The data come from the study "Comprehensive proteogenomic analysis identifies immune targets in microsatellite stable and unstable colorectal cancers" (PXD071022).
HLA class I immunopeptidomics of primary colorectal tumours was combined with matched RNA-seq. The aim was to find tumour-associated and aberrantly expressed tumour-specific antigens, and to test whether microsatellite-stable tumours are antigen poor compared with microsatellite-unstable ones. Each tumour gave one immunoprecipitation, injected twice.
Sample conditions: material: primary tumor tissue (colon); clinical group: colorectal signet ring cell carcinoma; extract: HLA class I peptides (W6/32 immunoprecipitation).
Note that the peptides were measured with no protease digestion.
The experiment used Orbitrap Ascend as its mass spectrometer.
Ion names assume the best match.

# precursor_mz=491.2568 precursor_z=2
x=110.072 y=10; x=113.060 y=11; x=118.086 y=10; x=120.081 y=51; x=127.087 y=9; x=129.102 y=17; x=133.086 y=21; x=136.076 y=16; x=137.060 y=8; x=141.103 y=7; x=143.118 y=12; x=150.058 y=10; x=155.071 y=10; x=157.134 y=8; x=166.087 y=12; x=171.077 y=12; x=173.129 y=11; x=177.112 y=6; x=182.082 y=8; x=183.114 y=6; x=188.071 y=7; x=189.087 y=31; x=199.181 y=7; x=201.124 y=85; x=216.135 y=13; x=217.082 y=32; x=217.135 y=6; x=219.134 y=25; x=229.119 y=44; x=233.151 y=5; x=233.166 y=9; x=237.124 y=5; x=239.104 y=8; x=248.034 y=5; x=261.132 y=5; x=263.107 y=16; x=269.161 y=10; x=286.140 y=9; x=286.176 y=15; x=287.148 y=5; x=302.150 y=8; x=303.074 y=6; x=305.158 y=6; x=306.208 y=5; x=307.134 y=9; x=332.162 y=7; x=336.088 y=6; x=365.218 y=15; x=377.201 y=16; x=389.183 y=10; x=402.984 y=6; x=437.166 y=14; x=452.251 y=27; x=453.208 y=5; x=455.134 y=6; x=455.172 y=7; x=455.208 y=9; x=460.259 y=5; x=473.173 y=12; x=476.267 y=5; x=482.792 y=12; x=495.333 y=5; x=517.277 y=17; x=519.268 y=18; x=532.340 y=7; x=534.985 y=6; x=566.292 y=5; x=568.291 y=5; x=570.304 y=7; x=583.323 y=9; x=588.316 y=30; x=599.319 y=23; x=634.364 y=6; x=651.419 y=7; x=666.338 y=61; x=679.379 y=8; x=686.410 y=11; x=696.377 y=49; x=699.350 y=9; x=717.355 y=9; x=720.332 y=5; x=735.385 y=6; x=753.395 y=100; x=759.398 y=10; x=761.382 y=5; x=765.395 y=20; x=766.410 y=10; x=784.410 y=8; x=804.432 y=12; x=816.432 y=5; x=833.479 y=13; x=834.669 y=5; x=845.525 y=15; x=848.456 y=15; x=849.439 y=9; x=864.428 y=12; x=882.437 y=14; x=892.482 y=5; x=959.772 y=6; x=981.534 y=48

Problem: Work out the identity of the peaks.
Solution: 753.395 y7 | 201.124 a2 | 120.081 Imm-F | 696.377 y6 | 229.119 b2 | 452.251 y4 | 599.319 y5 | 377.201 y7^2+ | 365.218 y3 | 882.437 y8 | 864.428 y8-H2O | 166.087 y1 | 389.183 internal GPFS | 286.140 b3 | 302.150 internal GPF | 332.162 internal PFS | 735.385 y7-H2O | 237.124 y2 | 816.432 b8 | 460.259 internal PFSK

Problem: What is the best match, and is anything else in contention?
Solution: VEGPFSKAF [0.99]

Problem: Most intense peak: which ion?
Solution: The ion y7 accounts for m/z 753.395: the last 7 residues (GPFSKAF), charge 1+.